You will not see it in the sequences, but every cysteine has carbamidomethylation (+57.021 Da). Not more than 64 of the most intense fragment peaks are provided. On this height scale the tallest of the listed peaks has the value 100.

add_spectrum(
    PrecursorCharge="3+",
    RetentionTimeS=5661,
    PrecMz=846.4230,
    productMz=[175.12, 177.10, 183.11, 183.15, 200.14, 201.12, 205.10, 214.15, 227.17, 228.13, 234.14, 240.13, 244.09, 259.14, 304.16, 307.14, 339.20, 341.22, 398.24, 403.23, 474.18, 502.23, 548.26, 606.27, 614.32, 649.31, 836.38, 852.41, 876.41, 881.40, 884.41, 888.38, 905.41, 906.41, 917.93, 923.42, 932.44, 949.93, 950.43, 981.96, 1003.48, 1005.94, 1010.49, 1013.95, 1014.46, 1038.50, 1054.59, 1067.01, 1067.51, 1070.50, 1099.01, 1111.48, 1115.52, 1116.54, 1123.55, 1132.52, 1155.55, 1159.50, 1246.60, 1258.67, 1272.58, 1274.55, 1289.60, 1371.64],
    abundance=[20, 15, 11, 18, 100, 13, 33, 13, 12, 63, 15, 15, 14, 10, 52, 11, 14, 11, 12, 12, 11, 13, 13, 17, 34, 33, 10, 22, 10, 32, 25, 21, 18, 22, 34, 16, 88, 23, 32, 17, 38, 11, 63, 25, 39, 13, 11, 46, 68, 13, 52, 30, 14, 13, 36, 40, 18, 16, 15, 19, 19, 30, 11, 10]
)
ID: NIIGLQMGTNAGASQAGM(ox)TGYGRPR
P(correct): 0.55
Also possible: NIIGLQM(ox)GTNAGASQAGMTGYGRPR (0.35)
The fragments leave the site open.
Measured neutral mass: 2536.247 Da
Annotation (top candidate):
m/z 200.14: a2
m/z 1067.51: y22-CH4SO^2+i
m/z 1010.49: y9
m/z 228.13: b2
m/z 1099.01: y22^2
m/z 1067.01: y22-CH4SO^2
m/z 1014.46: y20^2+i
m/z 1123.55: y23-CH4SO^2
m/z 917.93: y19-CH4SO^2
m/z 950.43: y19^2+i
m/z 1013.95: y20^2
m/z 884.41: y18^2
m/z 949.93: y19^2
m/z 852.41: y18-CH4SO^2
m/z 175.12: y1
m/z 1155.55: y23^2
m/z 981.96: y20-CH4SO^2
m/z 1070.50: y21^2
m/z 1038.50: y21-CH4SO^2
m/z 398.24: b4
m/z 341.22: b3

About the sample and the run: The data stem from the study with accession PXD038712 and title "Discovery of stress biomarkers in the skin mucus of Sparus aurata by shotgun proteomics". Source species: Sparus aurata. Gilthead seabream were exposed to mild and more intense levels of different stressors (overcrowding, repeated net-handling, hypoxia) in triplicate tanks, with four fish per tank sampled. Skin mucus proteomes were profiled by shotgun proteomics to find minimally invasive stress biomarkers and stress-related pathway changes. Experimental condition: material: skin mucus; treatment: hypoxia. Proteolysis: trypsin. Instrument for these spectra: Q Exactive.